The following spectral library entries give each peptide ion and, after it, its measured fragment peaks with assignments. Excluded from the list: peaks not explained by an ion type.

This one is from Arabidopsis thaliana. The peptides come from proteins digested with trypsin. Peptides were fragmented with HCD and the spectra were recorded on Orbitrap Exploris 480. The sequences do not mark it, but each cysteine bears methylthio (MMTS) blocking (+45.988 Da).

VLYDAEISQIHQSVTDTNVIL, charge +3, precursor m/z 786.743
132.102 124 y1
136.076 495 Imm-Y
185.166 999 a2
189.088 65 int(TD-CO)
199.073 57 int(TD-H2O)
201.088 57 int(AE)
213.161 871 b2
216.098 165 int(SQ)
217.083 187 int(TD)
245.187 829 y2
279.099 133 int(YD)
300.121 126 int(TDT-H2O)
315.167 72 int(QSV)
316.115 120 int(DAE)
318.130 80 int(TDT)
331.126 61 int(DTN)
350.137 110 int(YDA)
376.225 88 b3
392.183 123 int(LYD)
429.200 120 int(DAEI)
432.175 95 int(TDTN)
463.221 104 int(LYDA)
479.178 252 int(YDAE)
491.252 132 b4
534.294 68 a5
562.291 114 b5
663.335 88 a6
673.325 55 b6-H2O
691.332 330 b6
733.873 71 b13-H2O++
742.874 70 b13++
783.404 73 b14-H2O++
804.415 202 b7
891.446 104 b8
941.966 59 b17-H2O++
950.974 58 b17++
1019.505 72 b9
1132.591 70 b10
1484.743 86 b13
1565.796 57 b14-H2O
1583.814 121 b14
Confidence: 99%

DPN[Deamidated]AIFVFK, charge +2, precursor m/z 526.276
120.081 333 Imm-F
129.103 340 y1-H2O
130.087 243 y1-NH3
147.113 460 y1
159.077 60 int(N[Deamidated]A-CO)
185.093 999 a2
187.072 49 int(N[Deamidated]A)
195.077 120 b2-H2O
213.088 511 b2
219.150 84 int(FV-CO)
233.165 59 int(IF-CO)
247.145 103 int(FV)
261.161 89 int(IF)
276.171 77 y2-H2O
284.124 153 int(PN[Deamidated]A)
294.182 838 y2
300.157 211 int(N[Deamidated]AI)
310.104 95 b3-H2O
328.115 468 b3
332.197 146 int(AIF)
360.230 80 int(IFV)
371.159 36 a4
381.142 34 b4-H2O
393.251 263 y3
397.209 76 int(PN[Deamidated]AI)
399.152 256 b4
431.266 57 int(AIFV)
447.226 279 int(N[Deamidated]AIF)
468.765 328 y8++
484.243 32 a5
512.237 83 b5
540.319 625 y4
544.279 63 int(PN[Deamidated]AIF)
643.344 38 int(PN[Deamidated]AIFV)
653.405 325 y5
659.307 67 b6
724.442 403 y6
758.373 42 b7
839.469 765 y7
936.524 41 y8
Confidence: 99%

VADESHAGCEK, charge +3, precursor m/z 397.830
129.103 935 y1-H2O
130.087 697 y1-NH3
143.118 978 a2
147.113 750 y1
159.077 397 int(AD-CO)
171.113 391 b2
187.072 575 int(AD)
197.104 89 int(SH-CO)
199.072 138 int(ES-H2O)
209.104 95 int(HA)
217.082 435 int(ES)
225.099 276 int(SH)
245.077 332 int(DE)
258.145 192 a3
276.155 129 y2
296.136 92 int(SHA)
316.115 149 int(ADE)
332.110 54 int(DES)
336.131 78 int(ESH-H2O)
345.639 437 y6++
353.158 60 int(SHAG)
354.140 71 int(ESH)
380.150 63 y7-H2O++
389.155 470 y7++
415.124 56 int(HAGC)
425.149 111 y3
444.672 427 y8-H2O++
453.677 265 y8++
469.168 134 int(DESH)
482.174 565 y4
502.187 56 y9-H2O++
511.190 682 y9++
537.703 89 y10-H2O++
546.709 632 y10++
553.212 999 y5
672.262 53 y6-H2O
690.271 579 y6
759.295 79 y7-H2O
777.303 676 y7
888.336 110 y8-H2O
906.346 256 y8
1021.375 166 y9
Confidence: 99%